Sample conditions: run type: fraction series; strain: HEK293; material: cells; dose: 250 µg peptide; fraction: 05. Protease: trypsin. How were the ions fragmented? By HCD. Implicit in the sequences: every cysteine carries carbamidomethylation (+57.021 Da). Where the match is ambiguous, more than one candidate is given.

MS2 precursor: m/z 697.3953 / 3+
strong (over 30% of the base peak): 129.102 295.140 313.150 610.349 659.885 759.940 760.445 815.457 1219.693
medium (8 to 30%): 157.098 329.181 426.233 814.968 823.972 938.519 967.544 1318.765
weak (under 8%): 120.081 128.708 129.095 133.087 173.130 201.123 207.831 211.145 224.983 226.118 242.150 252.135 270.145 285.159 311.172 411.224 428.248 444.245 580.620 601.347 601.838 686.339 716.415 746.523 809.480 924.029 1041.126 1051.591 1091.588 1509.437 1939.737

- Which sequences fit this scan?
  - [Carbamyl]-ISSIQSIVPALEIANAHRK (very high)

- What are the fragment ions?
  129.102 [a1], 157.098 [b1], 173.130 [internal SI-CO], 201.123 [internal SI], 226.118 [b2-H2O], 242.150 [internal IQ], 311.172 [internal SIQ-H2O], 313.150 [b3-H2O], 329.181 [internal SIQ], 411.224 [internal PALE], 426.233 [b4-H2O], 428.248 [internal QSIV], 444.245 [b4], 601.347 [y11-H2O(2+)], 601.838 [y11-NH3(2+)], 610.349 [y11(2+)], 659.885 [y12(2+)], 759.940 [y14(2+)], 760.445 [y14(2+) 13C], 809.480 [y7], 814.968 [y15-H2O(2+)], 815.457 [y15-NH3(2+)], 823.972 [y15(2+)], 924.029 [y17(2+)], 938.519 [y8], 967.544 [y18(2+)], 1219.693 [y11], 1318.765 [y12]

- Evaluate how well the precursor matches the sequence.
  Theoretical m/z = 697.3954, thus error = -0.2 ppm.

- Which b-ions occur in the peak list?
  b1 and b4.

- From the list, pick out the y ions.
  y7, y8, y11, y12, y14, y15, y17 and y18.

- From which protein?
  60 kDa heat shock protein, mitochondrial (HSPD1, P10809), residues 251 to 269.